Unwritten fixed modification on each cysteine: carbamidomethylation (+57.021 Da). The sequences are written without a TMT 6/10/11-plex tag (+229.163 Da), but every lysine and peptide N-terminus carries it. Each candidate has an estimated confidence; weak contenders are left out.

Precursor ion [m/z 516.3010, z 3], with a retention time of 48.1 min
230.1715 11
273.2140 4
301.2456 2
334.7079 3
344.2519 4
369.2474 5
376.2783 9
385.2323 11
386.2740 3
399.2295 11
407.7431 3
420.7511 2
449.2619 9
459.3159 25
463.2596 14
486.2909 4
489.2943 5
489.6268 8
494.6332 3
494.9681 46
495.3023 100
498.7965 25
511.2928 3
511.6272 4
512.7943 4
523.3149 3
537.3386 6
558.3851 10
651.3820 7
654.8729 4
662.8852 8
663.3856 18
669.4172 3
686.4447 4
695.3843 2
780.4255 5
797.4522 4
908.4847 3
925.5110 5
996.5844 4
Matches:
- RPANEQVM[+15.9949]K, probability 99%
Modifications: oxidation on M8 | Molecular formula: C60[13C]8H117N17[15N]2O19S | Monoisotopic mass: 1545.8703 Da | Error: +7.0 ppm | Intensity explained: 43% | Cleavages seen: 6 of 8 | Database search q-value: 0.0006 | From protein: Large ribosomal subunit protein bL20 (rplT, B8FZK2) | Location: 33-41 | Organism: Desulfitobacterium hafniense | Order not shown by the fragments: P2-N4
Assignments:
230.1715 11 intact tag
273.2140 4 ?
301.2456 2 ?
334.7079 3 b(4)^2
344.2519 4 ?
369.2474 5 ?
376.2783 9 y(1)
385.2323 11 ?
386.2740 3 b(1)
399.2295 11 b(5)^2
407.7431 3 ?
420.7511 2 ?
449.2619 9 ?
459.3159 25 y(2)-CH4SO
463.2596 14 b(6)^2
486.2909 4 ?
489.2943 5 ?
489.6268 8 ?
494.6332 3 ?
494.9681 46 precursor-CH4SO^3
495.3023 100 ?
498.7965 25 ?
511.2928 3 ?
511.6272 4 ?
512.7943 4 b(7)^2
523.3149 3 y(2)
537.3386 6 b(3)-NH3
558.3851 10 y(3)-CH4SO
651.3820 7 b(4)-NH3
654.8729 4 ?
662.8852 8 ?
663.3856 18 ?
669.4172 3 ?
686.4447 4 y(4)-CH4SO
695.3843 2 ?
780.4255 5 b(5)-NH3
797.4522 4 b(5)
908.4847 3 b(6)-NH3
925.5110 5 b(6)
996.5844 4 ?

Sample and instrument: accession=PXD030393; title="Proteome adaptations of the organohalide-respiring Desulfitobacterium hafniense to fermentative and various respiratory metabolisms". Species sampled: Desulfitobacterium hafniense DCB-2. Recorded for this sample: strain: DCB-2; material: cells; extract: OFF-Gel peptide fraction; fraction: 12. Proteins were proteolysed with trypsin. Acquisition: HCD on Orbitrap Fusion Lumos.